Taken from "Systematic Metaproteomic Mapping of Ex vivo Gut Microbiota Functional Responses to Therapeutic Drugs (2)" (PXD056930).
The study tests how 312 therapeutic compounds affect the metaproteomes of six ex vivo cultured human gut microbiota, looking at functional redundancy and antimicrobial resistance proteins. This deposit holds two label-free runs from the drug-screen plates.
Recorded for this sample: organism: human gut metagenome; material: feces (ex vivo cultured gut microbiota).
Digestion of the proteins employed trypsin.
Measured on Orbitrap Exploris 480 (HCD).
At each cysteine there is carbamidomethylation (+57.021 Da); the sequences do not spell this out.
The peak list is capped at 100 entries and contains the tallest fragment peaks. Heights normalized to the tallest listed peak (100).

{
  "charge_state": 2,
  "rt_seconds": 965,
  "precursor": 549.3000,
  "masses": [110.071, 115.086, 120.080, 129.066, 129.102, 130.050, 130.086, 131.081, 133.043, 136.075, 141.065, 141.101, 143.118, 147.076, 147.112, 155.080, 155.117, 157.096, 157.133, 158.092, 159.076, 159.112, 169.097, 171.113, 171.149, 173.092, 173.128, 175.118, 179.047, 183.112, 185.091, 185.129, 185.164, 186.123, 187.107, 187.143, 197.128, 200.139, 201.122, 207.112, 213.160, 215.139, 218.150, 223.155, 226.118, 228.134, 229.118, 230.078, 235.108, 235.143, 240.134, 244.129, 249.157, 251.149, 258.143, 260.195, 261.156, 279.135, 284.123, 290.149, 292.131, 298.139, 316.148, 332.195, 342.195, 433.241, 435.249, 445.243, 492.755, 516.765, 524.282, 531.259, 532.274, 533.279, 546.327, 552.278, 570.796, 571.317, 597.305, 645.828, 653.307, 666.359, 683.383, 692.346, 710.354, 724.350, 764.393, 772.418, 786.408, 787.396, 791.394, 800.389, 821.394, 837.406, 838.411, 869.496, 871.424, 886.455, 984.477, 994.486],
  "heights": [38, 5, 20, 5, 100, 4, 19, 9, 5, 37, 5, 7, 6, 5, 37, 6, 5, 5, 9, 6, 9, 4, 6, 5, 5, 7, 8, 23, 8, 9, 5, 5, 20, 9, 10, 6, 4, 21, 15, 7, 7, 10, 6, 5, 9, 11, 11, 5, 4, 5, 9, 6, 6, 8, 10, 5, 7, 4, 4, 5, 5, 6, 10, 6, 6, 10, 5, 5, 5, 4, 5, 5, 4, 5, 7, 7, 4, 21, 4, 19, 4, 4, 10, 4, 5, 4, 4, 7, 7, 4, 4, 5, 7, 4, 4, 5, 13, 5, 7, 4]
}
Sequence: LDSVHITANK (prob. 99%)
Mods: none; Mass error: -2.0 ppm; Matched intensity: 35%; Bond coverage: 9 of 9; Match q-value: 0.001; Precursor neutral mass: 1096.585 Da; Order taken from the database: none
Ions assigned: y1 147.112; y2 261.156; y3 332.195; y4 433.241; y5 546.327; y6 683.383; y6(2+) 342.195; y8 869.496; y8(2+) 435.249; y9(2+) 492.755; b2 229.118; b3 316.148; b5 552.278; y1-H2O 129.102; y1-NH3 130.086; y2-NH3 244.129; y6-NH3 666.359; b3-H2O 298.139; a2 201.122; a5 524.282; Imm-H 110.071